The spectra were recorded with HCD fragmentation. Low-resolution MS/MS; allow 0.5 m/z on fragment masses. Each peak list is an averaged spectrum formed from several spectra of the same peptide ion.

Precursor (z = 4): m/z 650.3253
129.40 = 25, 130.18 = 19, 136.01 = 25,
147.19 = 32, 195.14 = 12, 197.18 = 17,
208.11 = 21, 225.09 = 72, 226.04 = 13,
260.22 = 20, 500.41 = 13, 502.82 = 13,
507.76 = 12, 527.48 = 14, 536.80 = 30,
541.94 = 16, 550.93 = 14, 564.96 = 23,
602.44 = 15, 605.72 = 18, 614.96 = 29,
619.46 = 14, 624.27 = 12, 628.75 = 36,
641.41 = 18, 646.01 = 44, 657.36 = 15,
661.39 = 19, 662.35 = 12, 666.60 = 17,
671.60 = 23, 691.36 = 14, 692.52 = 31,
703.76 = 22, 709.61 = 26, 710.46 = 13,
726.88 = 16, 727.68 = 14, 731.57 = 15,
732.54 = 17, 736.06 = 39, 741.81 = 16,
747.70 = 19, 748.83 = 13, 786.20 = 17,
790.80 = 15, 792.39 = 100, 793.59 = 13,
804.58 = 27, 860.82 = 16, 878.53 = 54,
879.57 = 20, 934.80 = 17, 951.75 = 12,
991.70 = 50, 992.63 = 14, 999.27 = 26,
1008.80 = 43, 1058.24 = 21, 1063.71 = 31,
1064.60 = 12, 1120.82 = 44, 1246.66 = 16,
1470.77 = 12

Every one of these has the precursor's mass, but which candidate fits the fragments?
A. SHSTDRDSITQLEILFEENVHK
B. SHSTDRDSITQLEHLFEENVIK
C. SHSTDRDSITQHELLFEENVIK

Option: B; peptide: SHSTDRDSITQLEHLFEENVIK.

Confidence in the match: 0.99
Fragment assignments:
m/z 147.19: y1
m/z 260.22: y2
m/z 602.44: y5
m/z 731.57: y6
m/z 878.53: y7
m/z 991.70: y8
m/z 564.96: y9^2
m/z 691.36: y17^3
m/z 792.39: y20^3
m/z 225.09: b2
m/z 550.93: b10^2
m/z 614.96: b11^2
m/z 671.60: b12^2
m/z 1470.77: b13
m/z 736.06: b13^2
m/z 804.58: b14^2
m/z 536.80: b14^3
m/z 860.82: b15^2
m/z 934.80: b16^2
m/z 999.27: b17^2
m/z 666.60: b17^3
m/z 1063.71: b18^2
m/z 709.61: b18^3
m/z 1120.82: b19^2
m/z 747.70: b19^3
m/z 726.88: b13-18^2
m/z 197.18: a2
m/z 500.41: b9^2 or y12^3
m/z 646.01: parent-18^4
m/z 879.57: y7 13C
m/z 992.63: y8 13C